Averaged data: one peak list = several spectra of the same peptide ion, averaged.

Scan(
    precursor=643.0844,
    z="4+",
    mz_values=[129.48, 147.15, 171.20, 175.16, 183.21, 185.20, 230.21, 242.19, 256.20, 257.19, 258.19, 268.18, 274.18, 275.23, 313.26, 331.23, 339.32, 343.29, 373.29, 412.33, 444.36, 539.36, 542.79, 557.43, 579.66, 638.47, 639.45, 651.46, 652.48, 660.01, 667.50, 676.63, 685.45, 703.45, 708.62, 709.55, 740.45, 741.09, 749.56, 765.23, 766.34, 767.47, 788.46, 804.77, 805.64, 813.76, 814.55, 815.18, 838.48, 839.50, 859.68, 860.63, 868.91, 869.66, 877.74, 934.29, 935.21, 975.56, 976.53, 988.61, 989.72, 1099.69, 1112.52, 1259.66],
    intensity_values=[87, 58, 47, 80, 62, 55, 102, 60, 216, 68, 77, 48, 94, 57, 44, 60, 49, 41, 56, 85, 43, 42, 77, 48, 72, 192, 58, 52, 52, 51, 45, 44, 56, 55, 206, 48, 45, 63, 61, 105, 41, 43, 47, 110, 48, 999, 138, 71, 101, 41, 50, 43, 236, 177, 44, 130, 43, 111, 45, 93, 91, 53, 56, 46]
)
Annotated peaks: y3 +HQK 412.33; y5 +PE 638.47; y6 +E 767.47; y7 +A 838.48; y8 +H 975.56; y9 +H 1112.52; y10 +F 1259.66; y12^2+ +GV 708.62; y13^2+ +L 765.23; y14^2+ +P 813.76; y15^2+ +Q 877.74; y16^2+ +I 934.29; b2 +SS 175.16; b3 +V 274.18; b4 +V 373.29; b7 +TTQ 703.45; y2-NH3 258.19; y14-H2O^2+ 804.77; b3-H2O 256.20; b7-H2O 685.45; y5 iso1 639.45; y7 iso1 839.50; y8 iso1 976.53
Ranked matches: {"SSVVTTQIQPLGVFHHAEPEHQK": 0.99}
PTMs: none

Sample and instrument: Biological source: Zea mays. Fragmentation type: HCD. Fragment masses are of low resolution, good to about 0.5 m/z.